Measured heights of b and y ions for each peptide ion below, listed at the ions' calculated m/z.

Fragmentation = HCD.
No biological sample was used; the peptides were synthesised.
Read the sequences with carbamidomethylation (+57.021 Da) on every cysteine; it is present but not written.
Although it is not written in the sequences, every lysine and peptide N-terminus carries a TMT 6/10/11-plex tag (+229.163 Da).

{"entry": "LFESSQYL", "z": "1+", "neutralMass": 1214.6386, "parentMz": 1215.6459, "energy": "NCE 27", "mz": [343.254,423.224,490.323,619.365,706.397,793.429,873.399,921.488,1084.551], "intensity": [340,10,290,639,400,440,60,999,929], "annotation": ["b1","y3","b2","b3","b4","b5","y7","b6","b7"]}

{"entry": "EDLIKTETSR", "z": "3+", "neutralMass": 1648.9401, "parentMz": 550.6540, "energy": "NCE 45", "mz": [175.119,262.151,359.213,363.199,474.240,475.777,492.241,529.337,532.319,579.860,587.324,588.861,593.289,644.382,646.375,694.906,700.408,738.422,950.547,1063.631], "intensity": [480,100,190,260,999,30,70,250,40,80,559,170,150,110,70,20,260,80,60,20], "annotation": ["y1","y2","b1","y3","b2","y6²⁺","y4","b5²⁺","y7²⁺","b6²⁺","b3","y8²⁺","y5","b7²⁺","y9²⁺","b8²⁺","b4","b9²⁺","y6","y7"]}

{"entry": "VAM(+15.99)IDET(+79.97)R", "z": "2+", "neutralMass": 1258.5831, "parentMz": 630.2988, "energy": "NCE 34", "mz": [175.119,329.239,356.133,400.276,547.311,660.395,713.287,775.422,904.465,931.359], "intensity": [699,719,60,390,260,140,30,999,490,50], "annotation": ["y1","b1","y2","b2","b3","b4","y5","b5","b6","y7"]}

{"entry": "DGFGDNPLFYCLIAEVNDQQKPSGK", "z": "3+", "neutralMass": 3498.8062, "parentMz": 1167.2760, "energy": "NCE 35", "mz": [345.197,376.276,402.219,433.297,487.824,520.329,549.287,551.853,606.308,615.882,617.382,673.396,721.335,730.417,779.951,835.378,844.473,879.991,932.431,936.533,974.640,993.075,1045.515,1073.091,1102.698,1154.622,1192.584,1228.156,1230.757,1333.225,1345.784,1355.647,1390.246,1459.827,1515.678,1558.895,1628.762,1687.938,1741.846,1758.975], "intensity": [270,210,80,90,140,80,110,100,60,460,999,110,899,130,160,909,100,270,120,110,180,80,619,90,80,120,440,90,180,90,80,200,90,200,100,90,50,80,80,150], "annotation": ["b1","y1","b2","y2","y5²⁺","y3","b3","y6²⁺","b4","y7²⁺","y4","y8²⁺","b5","y9²⁺","y10²⁺","b6","y11²⁺","y12²⁺","b7","y13²⁺","y5","y14²⁺","b8","y15²⁺","y6","y16²⁺","b9","y17²⁺","y7","y19²⁺","y8","b10","y20²⁺","y9","b11","y10","b12","y11","b13","y12"]}

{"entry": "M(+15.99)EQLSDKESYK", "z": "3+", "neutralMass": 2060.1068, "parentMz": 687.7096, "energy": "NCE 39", "mz": [376.276,377.206,539.339,556.839,614.353,626.371,657.869,714.411,755.414,778.440,842.962], "intensity": [272,45,91,999,182,227,136,91,91,91,136], "annotation": ["y1","b1","y2","y5²⁺","y6²⁺","y3","y7²⁺","y8²⁺","y4","y9²⁺","y10²⁺"]}

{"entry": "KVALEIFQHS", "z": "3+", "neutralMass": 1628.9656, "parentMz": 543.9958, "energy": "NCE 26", "mz": [243.109,294.218,343.752,371.167,379.270,435.812,500.334,518.236,556.876,630.410,631.320,694.439,1112.744,1259.813], "intensity": [340,10,40,20,50,50,260,20,559,490,10,999,10,20], "annotation": ["y2","b1²⁺","b2²⁺","y3","b3²⁺","b4²⁺","b5²⁺","y4","b6²⁺","b7²⁺","y5","b8²⁺","b6","b7"]}

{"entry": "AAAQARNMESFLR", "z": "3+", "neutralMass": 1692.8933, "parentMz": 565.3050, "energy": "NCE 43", "mz": [175.119,288.203,301.207,372.244,399.743,435.271,443.282,456.764,522.303,562.287,571.340,586.806,626.317,630.322,642.377,651.346,697.354,703.856,760.398,782.387,896.429,1251.626], "intensity": [999,70,170,410,110,60,529,130,370,30,350,380,30,380,130,160,60,100,60,120,180,20], "annotation": ["y1","y2","b1","b2","b6²⁺","y3","b3","b7²⁺","y4","y9²⁺","b4","b9²⁺","y10²⁺","b10²⁺","b5","y5","y12²⁺","b11²⁺","b12²⁺","y6","y7","y10"]}

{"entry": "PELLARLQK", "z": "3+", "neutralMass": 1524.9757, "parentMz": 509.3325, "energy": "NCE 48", "mz": [327.223,376.276,387.263,422.782,455.290,456.266,479.324,504.334,535.866,569.350,575.861,600.387,617.418,682.434,753.471,844.557,957.641,1199.767], "intensity": [20,659,20,30,110,999,40,360,100,709,10,80,240,270,130,20,20,30], "annotation": ["b1","y1","y4²⁺","y5²⁺","b6²⁺","b2","y6²⁺","y2","y7²⁺","b3","b8²⁺","y8²⁺","y3","b4","b5","y5","y6","y8"]}

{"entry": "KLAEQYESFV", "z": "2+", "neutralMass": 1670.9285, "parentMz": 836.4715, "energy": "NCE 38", "mz": [118.086,265.155,514.829,587.428,596.361,660.882,700.512,704.398,771.549,777.932,900.592,1028.651,1191.714,1320.756], "intensity": [10,140,999,150,400,549,70,220,70,10,110,110,40,30], "annotation": ["y1","y2","b5²⁺","b1","b6²⁺","b7²⁺","b2","b8²⁺","b3","b9²⁺","b4","b5","b6","b7"]}

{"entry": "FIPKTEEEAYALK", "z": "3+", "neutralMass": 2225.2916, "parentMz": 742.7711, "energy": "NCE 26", "mz": [490.323,587.865,652.387,716.908,752.427,833.958,868.995,869.477], "intensity": [500,500,500,999,500,500,999,999], "annotation": ["b2","b6²⁺","b7²⁺","b8²⁺","b9²⁺","b10²⁺","y11²⁺","b11²⁺"]}